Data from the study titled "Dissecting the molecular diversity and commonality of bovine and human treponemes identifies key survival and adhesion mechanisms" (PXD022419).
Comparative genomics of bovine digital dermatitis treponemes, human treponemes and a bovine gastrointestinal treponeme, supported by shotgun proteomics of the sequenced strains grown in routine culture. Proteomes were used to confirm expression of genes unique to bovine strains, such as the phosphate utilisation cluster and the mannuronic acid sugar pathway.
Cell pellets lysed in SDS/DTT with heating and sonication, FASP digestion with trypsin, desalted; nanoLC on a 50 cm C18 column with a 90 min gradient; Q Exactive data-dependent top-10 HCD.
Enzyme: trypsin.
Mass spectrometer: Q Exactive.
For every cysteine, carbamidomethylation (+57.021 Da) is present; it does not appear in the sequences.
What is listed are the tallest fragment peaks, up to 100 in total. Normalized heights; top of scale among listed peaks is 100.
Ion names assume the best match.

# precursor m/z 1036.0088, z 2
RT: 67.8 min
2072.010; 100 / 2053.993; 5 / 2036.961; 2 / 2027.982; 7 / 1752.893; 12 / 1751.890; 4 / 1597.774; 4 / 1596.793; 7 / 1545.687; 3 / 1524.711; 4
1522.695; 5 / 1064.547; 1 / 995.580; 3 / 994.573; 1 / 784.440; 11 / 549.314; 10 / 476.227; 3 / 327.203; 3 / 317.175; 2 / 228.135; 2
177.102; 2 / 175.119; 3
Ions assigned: 175.119 y1 +R, 549.314 y4 +NFI, 1064.547 y8, 1751.890 y14, 476.227 b4, 1522.695 b13, 177.102 a2
Peptide matches: {"GFDRPTTTMWTLDNFIR": 0.90}
Mass error: +1.8 ppm
Matched intensity: 15%
Bond coverage: 5 of 16
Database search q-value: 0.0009
Source protein: DUF1858 domain-containing protein (FUT82_08660, A0A0B7GPE6)
Neutral mass: 2070.003 Da
Residues whose order the peaks leave open: G1-D3, P5-M9, W10-D13, N14-I16